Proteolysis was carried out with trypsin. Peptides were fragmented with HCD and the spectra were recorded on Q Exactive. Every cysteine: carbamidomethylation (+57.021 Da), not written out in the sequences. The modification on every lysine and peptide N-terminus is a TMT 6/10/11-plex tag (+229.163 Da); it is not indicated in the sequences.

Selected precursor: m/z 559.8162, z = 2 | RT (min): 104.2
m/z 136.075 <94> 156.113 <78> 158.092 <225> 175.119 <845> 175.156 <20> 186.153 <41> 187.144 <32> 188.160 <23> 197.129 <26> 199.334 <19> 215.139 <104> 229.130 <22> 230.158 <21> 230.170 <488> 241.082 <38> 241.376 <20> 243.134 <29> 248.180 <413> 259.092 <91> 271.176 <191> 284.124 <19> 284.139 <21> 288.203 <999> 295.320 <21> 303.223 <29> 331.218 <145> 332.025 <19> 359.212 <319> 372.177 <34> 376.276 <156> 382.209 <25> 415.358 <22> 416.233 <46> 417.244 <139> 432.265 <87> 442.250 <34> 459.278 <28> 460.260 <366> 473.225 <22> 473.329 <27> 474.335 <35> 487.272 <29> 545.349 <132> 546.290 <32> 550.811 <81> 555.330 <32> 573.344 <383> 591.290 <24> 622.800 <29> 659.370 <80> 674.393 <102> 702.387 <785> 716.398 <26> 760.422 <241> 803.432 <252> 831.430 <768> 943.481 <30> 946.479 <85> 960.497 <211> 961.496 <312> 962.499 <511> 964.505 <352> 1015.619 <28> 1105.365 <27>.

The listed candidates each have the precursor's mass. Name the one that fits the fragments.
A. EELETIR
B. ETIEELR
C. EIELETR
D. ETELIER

Choice B, ETIEELR.

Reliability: 99%
Peak labels: {"175.119": "y1", "288.203": "y2", "417.244": "y3", "546.290": "y4", "659.370": "y5", "760.422": "y6", "359.212": "b1", "460.260": "b2", "573.344": "b3", "702.387": "b4", "831.430": "b5", "158.092": "y1-17", "271.176": "y2-17", "442.250": "b2-18", "555.330": "b3-18", "331.218": "a1", "432.265": "a2", "545.349": "a3", "674.393": "a4", "803.432": "a5", "550.811": "parent-18^2", "187.144": "int TI-28", "197.129": "int TI-18", "215.139": "int TI", "241.082": "int EE-18", "243.134": "int IE", "259.092": "int EE", "372.177": "int IEE", "473.225": "int TIEE", "230.170": "tag ion"}